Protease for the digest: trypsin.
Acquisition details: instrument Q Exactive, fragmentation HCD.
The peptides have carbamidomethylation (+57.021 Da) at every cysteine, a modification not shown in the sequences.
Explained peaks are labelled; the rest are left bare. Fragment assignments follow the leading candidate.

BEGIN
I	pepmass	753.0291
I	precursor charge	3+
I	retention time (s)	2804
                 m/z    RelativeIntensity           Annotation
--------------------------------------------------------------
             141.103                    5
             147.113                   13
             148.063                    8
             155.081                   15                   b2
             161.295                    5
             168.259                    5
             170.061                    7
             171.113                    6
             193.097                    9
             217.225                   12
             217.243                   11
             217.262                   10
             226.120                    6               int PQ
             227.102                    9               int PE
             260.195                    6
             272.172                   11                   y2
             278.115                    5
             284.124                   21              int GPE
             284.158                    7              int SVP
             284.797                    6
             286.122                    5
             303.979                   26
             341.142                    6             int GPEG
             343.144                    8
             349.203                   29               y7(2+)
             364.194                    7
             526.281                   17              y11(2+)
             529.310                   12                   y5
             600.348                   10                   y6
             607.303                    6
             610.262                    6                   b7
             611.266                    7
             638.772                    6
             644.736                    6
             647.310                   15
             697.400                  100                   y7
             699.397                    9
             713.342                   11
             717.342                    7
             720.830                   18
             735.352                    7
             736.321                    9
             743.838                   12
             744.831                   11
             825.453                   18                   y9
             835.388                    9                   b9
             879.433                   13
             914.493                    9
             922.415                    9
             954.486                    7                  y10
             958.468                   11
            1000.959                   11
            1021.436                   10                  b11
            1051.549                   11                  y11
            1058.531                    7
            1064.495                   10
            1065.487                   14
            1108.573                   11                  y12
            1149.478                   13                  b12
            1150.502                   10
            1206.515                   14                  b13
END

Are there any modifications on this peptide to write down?
Yes, the peptide has oxidation on M3.

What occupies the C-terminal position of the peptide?
R (arginine).

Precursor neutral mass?
A neutral mass of 2256.065 Da follows from (m/z − 1.00728) × 3.

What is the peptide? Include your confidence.
1) GPM[Oxidation]GPPGPQGEQGPEGAPAASVPR [strong, 90%]
2) GPMGPP[Oxidation]GPQGEQGPEGAPAASVPR [very weak, 10%]

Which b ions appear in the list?
b2, b7, b9, b11, b12 and b13.

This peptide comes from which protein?
EMILIN-1 (EMILIN1, E1BLS8), residues 857 to 880.

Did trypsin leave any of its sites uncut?
Missed cleavages: none.